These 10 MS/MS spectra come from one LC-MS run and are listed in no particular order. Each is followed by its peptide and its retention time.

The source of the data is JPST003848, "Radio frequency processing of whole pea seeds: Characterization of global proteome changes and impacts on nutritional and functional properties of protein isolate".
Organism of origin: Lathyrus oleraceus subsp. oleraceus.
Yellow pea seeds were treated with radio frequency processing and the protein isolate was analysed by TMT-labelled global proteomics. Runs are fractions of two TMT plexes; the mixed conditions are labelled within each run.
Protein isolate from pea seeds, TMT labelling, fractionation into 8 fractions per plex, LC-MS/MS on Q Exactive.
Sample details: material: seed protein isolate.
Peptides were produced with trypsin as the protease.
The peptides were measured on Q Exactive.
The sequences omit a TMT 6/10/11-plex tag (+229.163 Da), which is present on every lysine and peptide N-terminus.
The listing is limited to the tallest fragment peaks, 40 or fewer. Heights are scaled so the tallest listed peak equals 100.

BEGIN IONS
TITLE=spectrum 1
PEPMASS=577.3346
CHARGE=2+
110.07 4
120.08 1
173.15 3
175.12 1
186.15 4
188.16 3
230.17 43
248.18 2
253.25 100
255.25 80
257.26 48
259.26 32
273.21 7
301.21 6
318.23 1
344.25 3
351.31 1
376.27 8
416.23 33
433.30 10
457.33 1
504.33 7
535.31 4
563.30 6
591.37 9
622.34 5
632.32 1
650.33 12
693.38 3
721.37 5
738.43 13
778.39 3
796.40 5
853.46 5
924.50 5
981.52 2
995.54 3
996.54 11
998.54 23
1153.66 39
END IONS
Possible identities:
1) ADFSAGK (prob. 99%)
Interpreted peaks:
376.27: y1
433.30: y2
504.33: y3
591.37: y4
738.43: y5
853.46: y6
301.21: b1
416.23: b2
563.30: b3
650.33: b4
721.37: b5
778.39: b6
632.32: b4-18
273.21: a1
535.31: a3
622.34: a4
693.38: a5
1153.66: precursor
120.08: imm F
230.17: cleaved tag
RT: 37.0 min

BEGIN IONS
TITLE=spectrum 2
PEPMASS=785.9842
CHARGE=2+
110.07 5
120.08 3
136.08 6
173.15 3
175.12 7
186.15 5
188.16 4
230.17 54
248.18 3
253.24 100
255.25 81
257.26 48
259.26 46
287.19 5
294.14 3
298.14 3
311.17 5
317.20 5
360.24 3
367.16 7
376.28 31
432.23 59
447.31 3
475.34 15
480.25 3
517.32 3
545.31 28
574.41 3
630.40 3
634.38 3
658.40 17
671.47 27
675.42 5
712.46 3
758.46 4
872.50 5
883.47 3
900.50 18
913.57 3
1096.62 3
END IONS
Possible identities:
1) SDILQNPVVK (prob. 99%)
Interpreted peaks:
376.28: y1
475.34: y2
574.41: y3
671.47: y4
913.57: y6
317.20: b1
432.23: b2
545.31: b3
658.40: b4
900.50: b6
1096.62: b8
883.47: b6-17
517.32: a3
630.40: a4
872.50: a6
311.17: int. NPV
230.17: cleaved tag
RT: 55.3 min

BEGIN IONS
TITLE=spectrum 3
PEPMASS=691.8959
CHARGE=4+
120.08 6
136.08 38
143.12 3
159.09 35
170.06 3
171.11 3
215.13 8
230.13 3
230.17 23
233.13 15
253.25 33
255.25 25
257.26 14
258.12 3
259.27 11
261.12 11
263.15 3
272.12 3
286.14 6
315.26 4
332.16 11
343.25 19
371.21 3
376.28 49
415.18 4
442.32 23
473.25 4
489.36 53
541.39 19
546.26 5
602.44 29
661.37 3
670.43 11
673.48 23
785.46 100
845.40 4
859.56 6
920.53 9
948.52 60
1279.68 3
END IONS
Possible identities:
1) LVVEDYPYAVDGLEIWAIIK (prob. 99%)
Interpreted peaks:
376.28: y1
489.36: y2
602.44: y3
673.48: y4
859.56: y5
343.25: b1
442.32: b2
541.39: b3
670.43: b4
785.46: b5
948.52: b6
1279.68: b9
315.26: a1
920.53: a6
143.12: int. AV-28
171.11: int. AV
230.13: int. WA-28
233.13: int. YP-28
258.12: int. WA
261.12: int. YP
272.12: int. VDG
286.14: int. AVD
332.16: int. PYA
371.21: int. IWA
415.18: int. DGLE
546.26: int. PYAVD
136.08: imm Y
159.09: imm W
230.17: cleaved tag
RT: 103.8 min

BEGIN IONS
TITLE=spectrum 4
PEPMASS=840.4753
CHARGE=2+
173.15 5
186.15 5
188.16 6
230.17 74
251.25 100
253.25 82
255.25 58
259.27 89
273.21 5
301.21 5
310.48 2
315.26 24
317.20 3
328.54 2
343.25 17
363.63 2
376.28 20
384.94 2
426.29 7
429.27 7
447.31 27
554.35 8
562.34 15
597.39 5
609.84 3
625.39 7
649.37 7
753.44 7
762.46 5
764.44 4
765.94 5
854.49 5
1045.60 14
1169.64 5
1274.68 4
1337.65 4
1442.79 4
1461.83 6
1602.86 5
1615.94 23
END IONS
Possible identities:
1) IM[+15.9949]QAQTLSDAK (prob. 99%)
Interpreted peaks:
376.28: y1
447.31: y2
562.34: y3
649.37: y4
762.46: y5
343.25: b1
426.29: b2-64
554.35: b3-64
625.39: b4-64
753.44: b5-64
854.49: b6-64
1169.64: b9-64
315.26: a1
230.17: cleaved tag
RT: 42.2 min

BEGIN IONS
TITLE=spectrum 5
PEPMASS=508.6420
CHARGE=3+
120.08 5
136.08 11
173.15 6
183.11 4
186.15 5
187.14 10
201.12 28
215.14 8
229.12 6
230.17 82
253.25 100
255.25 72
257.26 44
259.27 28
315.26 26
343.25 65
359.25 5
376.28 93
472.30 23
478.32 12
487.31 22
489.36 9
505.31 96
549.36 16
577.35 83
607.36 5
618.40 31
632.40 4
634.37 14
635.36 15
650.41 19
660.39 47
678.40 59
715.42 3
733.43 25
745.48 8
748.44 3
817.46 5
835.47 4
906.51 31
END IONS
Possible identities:
1) LYATIDLEK (prob. 99%)
Interpreted peaks:
376.28: y1
505.31: y2
618.40: y3
733.43: y4
343.25: b1
577.35: b3
678.40: b4
906.51: b6
359.25: y1-17
487.31: y2-18
715.42: y4-18
660.39: b4-18
315.26: a1
478.32: a2
549.36: a3
650.41: a4
187.14: int. TI-28
201.12: int. ID-28
215.14: int. TI
229.12: int. ID
136.08: imm Y
230.17: cleaved tag
RT: 62.9 min

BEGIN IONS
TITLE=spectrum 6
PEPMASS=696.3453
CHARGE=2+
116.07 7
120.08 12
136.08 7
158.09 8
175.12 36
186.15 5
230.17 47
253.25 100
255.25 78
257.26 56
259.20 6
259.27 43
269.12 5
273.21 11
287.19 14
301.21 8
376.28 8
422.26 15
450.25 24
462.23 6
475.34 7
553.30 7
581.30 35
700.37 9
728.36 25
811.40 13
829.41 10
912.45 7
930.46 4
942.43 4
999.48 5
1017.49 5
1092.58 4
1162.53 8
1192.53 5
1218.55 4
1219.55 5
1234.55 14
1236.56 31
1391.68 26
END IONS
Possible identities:
1) GYMFTTSAER (prob. 99%)
Interpreted peaks:
175.12: y1
462.23: y4
811.40: y7
942.43: y8
287.19: b1
450.25: b2
581.30: b3
728.36: b4
829.41: b5
930.46: b6
1017.49: b7
158.09: y1-17
912.45: b6-18
999.48: b7-18
259.20: a1
422.26: a2
553.30: a3
700.37: a4
1391.68: precursor
120.08: imm F
136.08: imm Y
230.17: cleaved tag
RT: 42.2 min

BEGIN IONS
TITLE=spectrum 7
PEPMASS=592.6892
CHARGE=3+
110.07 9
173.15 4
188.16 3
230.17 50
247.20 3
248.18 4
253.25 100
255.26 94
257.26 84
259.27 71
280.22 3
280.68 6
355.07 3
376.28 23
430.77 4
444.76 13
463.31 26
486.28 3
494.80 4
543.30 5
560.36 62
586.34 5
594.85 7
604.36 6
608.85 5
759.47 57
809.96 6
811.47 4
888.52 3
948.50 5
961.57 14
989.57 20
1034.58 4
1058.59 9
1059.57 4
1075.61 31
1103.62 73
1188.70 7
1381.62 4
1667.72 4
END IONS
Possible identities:
1) KGDETNLPSK (prob. 99%)
Interpreted peaks:
376.28: y1
463.31: y2
560.36: y3
280.68: y3(2+)
759.47: b3
888.52: b4
444.76: b4(2+)
989.57: b5
1103.62: b6
608.85: b7(2+)
486.28: b5-18(2+)
543.30: b6-18(2+)
961.57: a5
1075.61: a6
230.17: cleaved tag
RT: 35.0 min

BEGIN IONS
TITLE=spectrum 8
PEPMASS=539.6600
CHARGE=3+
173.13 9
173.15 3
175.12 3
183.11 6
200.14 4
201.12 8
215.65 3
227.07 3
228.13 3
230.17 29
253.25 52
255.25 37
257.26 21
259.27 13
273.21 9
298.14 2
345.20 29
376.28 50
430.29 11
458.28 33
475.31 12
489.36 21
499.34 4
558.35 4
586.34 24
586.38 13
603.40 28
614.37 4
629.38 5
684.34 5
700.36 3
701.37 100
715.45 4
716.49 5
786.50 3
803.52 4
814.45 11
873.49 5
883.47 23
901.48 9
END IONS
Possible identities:
1) DIQDLSLNLK (prob. 99%)
Interpreted peaks:
376.28: y1
489.36: y2
603.40: y3
716.49: y4
803.52: y5
345.20: b1
458.28: b2
586.34: b3
701.37: b4
814.45: b5
901.48: b6
586.38: y3-17
684.34: b4-17
883.47: b6-18
430.29: a2
558.35: a3
873.49: a6
173.13: int. LS-28
183.11: int. LS-18
200.14: int. LN-28
201.12: int. LS
228.13: int. LN
230.17: cleaved tag
RT: 66.1 min

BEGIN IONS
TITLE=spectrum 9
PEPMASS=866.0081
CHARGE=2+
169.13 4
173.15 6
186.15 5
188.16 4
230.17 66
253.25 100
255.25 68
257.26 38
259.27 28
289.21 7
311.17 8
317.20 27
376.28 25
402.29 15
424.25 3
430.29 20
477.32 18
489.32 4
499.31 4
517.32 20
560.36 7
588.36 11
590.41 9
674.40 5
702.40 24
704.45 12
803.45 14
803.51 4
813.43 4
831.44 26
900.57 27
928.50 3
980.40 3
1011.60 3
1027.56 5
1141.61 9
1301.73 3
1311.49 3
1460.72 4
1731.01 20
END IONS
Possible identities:
1) SISANEPVNLTK (prob. 99%)
Interpreted peaks:
376.28: y1
477.32: y2
590.41: y3
704.45: y4
803.51: y5
900.57: y6
1301.73: y10
317.20: b1
430.29: b2
517.32: b3
588.36: b4
702.40: b5
831.44: b6
928.50: b7
1027.56: b8
1141.61: b9
1011.60: y7-18
499.31: b3-18
813.43: b6-18
289.21: a1
402.29: a2
489.32: a3
560.36: a4
674.40: a5
803.45: a6
1731.01: precursor
311.17: int. PVN
424.25: int. PVNL
230.17: cleaved tag
RT: 49.7 min

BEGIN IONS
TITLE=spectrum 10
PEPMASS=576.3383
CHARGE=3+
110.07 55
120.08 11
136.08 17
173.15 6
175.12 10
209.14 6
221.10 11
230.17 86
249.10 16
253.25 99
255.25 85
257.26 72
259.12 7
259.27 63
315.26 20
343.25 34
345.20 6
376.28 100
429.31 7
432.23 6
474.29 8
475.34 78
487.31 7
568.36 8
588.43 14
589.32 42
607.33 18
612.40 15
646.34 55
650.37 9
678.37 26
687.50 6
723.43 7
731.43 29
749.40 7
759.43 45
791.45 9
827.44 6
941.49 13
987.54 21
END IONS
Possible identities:
1) IMDGLLDQHVK (prob. 99%)
Interpreted peaks:
376.28: y1
475.34: y2
612.40: y3
343.25: b1
474.29: b2
589.32: b3
646.34: b4
759.43: b5
987.54: b7
723.43: y4-17
315.26: a1
731.43: a5
110.07: imm H
230.17: cleaved tag
RT: 58.0 min